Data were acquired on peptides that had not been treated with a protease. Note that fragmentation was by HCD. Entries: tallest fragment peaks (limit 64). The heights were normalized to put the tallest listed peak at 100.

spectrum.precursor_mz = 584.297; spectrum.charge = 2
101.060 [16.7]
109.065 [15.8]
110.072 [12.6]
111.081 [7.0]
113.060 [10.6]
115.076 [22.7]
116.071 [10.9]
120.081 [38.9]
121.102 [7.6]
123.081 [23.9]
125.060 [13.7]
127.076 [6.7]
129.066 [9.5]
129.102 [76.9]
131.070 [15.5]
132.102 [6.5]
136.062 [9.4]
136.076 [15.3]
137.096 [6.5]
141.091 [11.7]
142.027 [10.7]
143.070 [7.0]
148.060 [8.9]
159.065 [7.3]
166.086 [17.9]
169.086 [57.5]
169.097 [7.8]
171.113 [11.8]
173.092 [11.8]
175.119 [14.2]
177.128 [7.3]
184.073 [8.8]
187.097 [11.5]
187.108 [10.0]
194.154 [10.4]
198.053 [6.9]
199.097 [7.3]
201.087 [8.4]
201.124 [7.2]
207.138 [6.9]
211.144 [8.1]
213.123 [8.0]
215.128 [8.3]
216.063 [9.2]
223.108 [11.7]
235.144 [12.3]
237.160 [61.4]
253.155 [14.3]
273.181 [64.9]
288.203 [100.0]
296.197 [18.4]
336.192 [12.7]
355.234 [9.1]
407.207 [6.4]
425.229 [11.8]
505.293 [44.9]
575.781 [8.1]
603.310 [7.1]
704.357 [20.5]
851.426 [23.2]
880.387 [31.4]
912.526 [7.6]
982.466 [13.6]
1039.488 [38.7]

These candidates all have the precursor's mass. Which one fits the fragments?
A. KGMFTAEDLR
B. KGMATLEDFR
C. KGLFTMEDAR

A, sequence KGMFTAEDLR.

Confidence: firm, 99%
Peak annotations:
120.081  imm F
169.097  b2-NH3
175.119  y1
288.203  y2
575.781  prec-NH3++
603.310  y5
704.357  y6
851.426  y7
880.387  b8
982.466  y8
1039.488  y9